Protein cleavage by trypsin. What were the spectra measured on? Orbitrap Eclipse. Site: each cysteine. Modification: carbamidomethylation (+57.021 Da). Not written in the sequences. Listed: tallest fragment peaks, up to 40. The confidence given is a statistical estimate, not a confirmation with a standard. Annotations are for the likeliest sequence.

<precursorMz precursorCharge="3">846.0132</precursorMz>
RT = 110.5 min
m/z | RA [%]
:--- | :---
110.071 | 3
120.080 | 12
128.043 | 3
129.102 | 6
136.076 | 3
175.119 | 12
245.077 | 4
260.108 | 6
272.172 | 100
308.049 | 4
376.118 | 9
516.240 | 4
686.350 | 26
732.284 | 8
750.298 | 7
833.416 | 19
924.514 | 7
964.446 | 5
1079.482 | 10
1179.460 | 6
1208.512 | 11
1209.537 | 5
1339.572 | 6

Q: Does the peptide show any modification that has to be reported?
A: No reportable modification.

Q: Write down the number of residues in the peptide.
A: Residues: 21.

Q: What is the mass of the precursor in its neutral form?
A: Computed: 2535.018 Da. Method: (m/z − 1.00728) × 3.

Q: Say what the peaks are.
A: 175.119 y1 | 272.172 y2 | 516.240 y4 | 686.350 y6 | 833.416 y7 | 964.446 y8 | 1079.482 y9 | 1208.512 y10 | 1339.572 y11 | 750.298 b6 | 732.284 b6-18 | 1179.460 b10-18 | 245.077 int DE | 260.108 int MQ | 376.118 int MED | 120.080 imm. F

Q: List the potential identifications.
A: QFDETEMQSTMEDMFGLEDPR (prob. 99%)

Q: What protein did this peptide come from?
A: Formate-nitrite transporter 1 (TGME49_209800, A0A125YSC7), residues 358 to 378.

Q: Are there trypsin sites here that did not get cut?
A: No missed cleavages.

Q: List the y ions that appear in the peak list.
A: y1, y2, y4, y6, y7, y8, y9, y10 and y11.